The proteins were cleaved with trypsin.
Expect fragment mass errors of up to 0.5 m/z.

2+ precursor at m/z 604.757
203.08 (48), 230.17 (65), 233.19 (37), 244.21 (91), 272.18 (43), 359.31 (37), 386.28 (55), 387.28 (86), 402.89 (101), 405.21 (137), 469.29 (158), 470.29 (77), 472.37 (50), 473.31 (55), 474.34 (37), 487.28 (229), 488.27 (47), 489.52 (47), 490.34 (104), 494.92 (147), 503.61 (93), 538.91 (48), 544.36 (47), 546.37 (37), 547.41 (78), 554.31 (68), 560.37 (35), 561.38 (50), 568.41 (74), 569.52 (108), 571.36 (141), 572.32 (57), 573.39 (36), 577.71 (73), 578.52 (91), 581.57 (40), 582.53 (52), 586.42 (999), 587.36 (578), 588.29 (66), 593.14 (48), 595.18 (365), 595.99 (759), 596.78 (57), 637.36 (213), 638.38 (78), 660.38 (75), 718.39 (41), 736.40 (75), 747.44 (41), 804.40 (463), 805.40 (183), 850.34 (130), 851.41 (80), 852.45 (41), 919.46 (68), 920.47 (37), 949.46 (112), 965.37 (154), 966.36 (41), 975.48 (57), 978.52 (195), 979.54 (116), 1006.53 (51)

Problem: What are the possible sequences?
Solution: DSSDPYANDPK
ID confidence: 99%
Alternatives: -

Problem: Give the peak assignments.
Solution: 595.99: parent-H2O^2, 804.40: y7, 805.40: y7 iso1, 965.37: b9, 494.92: y9-H2O^2, 405.21: b4, 850.34: b8, 402.89: y7^2, 503.61: y9^2, 244.21: y2, 387.28: b4-H2O, 851.41: b8 iso1, 547.41: y10^2, 736.40: b7, 919.46: y8, 473.31: y4, 1006.53: y9, 203.08: b2, 544.36: y5, 272.18: b3-H2O, 966.36: b9 iso1, 359.31: y3, 920.47: y8 iso1

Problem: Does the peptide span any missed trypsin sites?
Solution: No.

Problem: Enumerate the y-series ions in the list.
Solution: y2, y3, y4, y5, y7, y8, y9 and y10.

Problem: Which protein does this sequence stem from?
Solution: sulfite oxidase (CGI_10026671, K1RFW1), residues 149 to 159; number of other genes with the same peptide: 3.

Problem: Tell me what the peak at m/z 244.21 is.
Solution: For m/z 244.21, the assignment is y2: the last 2 residues (PK), charge 1+.